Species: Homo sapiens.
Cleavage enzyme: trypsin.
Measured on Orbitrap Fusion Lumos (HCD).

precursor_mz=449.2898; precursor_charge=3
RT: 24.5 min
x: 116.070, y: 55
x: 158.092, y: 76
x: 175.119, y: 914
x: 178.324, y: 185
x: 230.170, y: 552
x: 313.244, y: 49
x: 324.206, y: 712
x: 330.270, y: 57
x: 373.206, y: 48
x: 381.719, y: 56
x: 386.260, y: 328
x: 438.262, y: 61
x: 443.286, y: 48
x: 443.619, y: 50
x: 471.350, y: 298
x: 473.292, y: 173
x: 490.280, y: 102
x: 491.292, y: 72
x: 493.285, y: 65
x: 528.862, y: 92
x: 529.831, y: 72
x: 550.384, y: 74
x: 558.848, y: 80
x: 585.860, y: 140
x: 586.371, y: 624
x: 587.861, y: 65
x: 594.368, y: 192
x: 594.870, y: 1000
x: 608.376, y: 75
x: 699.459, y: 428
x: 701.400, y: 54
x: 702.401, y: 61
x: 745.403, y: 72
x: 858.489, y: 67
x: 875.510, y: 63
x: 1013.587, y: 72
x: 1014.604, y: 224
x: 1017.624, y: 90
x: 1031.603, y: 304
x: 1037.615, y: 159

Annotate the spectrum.
- 175.119: y1
- 324.206: y3++
- 381.719: y4++
- 875.510: y5
- 438.262: y5++
- 471.350: b2
- 699.459: b4
- 528.862: b5++
- 586.371: b6++
- 158.092: y1-NH3
- 745.403: y4-NH3
- 373.206: y4-NH3++
- 858.489: y5-NH3
- 608.376: y6-NH3++
- 443.286: precursor-H2O+++
- 443.619: precursor-NH3+++
- 473.292: int DK[TMT6plex]
- 701.400: int LDK[TMT6plex]D
- 230.170: cleaved tag

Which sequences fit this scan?
LK[TMT6plex]LDK[TMT6plex]DR
Reliability: 98%

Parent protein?
Ribosomal protein uL24-like (RPL26L1, Q9UNX3), residues 109 to 115 (not unique: other genes encoding it, 1).